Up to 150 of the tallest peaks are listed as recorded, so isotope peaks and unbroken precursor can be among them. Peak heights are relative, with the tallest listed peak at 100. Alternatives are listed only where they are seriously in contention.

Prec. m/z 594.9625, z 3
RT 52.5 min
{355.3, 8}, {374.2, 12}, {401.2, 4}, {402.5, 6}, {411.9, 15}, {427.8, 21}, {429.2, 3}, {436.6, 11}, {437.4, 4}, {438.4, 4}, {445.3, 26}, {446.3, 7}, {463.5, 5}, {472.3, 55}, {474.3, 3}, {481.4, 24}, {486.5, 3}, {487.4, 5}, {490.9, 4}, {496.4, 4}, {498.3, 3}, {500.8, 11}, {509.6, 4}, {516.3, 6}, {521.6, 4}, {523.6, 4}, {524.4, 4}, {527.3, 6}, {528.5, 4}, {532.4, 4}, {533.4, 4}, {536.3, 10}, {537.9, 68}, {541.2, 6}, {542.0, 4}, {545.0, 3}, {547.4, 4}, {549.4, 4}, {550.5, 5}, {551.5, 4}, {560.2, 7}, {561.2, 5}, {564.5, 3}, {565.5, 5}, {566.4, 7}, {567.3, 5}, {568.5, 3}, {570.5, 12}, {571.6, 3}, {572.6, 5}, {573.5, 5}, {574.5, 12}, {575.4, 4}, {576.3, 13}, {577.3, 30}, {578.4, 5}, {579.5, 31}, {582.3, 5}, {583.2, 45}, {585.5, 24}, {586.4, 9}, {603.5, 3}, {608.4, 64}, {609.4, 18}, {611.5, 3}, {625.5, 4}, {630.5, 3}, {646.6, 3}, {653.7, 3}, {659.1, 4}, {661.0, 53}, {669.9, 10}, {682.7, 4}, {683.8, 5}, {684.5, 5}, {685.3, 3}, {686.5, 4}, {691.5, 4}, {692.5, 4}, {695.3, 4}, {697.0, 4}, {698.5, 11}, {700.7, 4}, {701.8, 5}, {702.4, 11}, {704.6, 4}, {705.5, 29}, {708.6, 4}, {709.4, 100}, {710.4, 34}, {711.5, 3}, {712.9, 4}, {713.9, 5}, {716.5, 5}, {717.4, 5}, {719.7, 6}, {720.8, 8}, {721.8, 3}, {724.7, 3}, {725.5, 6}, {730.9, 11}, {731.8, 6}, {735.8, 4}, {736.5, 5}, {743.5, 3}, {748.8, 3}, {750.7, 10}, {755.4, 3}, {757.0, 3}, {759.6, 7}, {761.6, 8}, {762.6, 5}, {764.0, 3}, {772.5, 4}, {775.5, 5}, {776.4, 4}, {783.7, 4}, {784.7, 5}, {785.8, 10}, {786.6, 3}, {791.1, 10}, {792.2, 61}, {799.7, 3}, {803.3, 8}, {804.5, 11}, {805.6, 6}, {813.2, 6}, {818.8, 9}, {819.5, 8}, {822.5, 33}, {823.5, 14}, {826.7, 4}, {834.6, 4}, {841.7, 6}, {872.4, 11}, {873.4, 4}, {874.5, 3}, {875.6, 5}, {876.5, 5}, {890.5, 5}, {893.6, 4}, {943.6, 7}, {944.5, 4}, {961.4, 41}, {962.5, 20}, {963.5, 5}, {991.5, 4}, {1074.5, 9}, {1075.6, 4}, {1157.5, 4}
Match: SPDTDSVTSAITYANLK [confident, 99%]
Elemental formula: C76H123N19O30
Calculated monoisotopic mass: 1781.8683 Da
Precursor error: -1.5 ppm
Backbone bonds with an ion: 9 of 16
Measured neutral mass: 1781.866 Da
Order taken from the database: S1-T4, D5-V7, T8-S9, N15-L16
Ions assigned:
y6^2	355.3
y3	374.2
b4	401.2
y7^2	411.9
y4	445.3
y4 iso1	446.3
b10-H2O^2	472.3
b10^2	481.4
b11^2	537.9
b12-H2O^2	579.5
y5	608.4
y5 iso1	609.4
b13-H2O^2	661.0
b13^2	669.9
b7	702.4
b14^2	705.5
y6	709.4
y6 iso1	710.4
y15-H2O^2	791.1
y7-H2O	804.5
y7-H2O iso1	805.6
b16^2	818.8
y7	822.5
y7 iso1	823.5
b9-H2O	872.4
b9-H2O iso1	873.4
y8	893.6
b10	961.4
b10 iso1	962.5
b11	1074.5
b11 iso1	1075.6

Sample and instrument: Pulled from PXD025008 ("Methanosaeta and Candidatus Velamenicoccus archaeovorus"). The protein sample was treated with trypsin for digestion. Instrument used: LTQ Orbitrap Velos. Fragmentation used: CID. The fragment scans are low resolution (about ±0.5 m/z).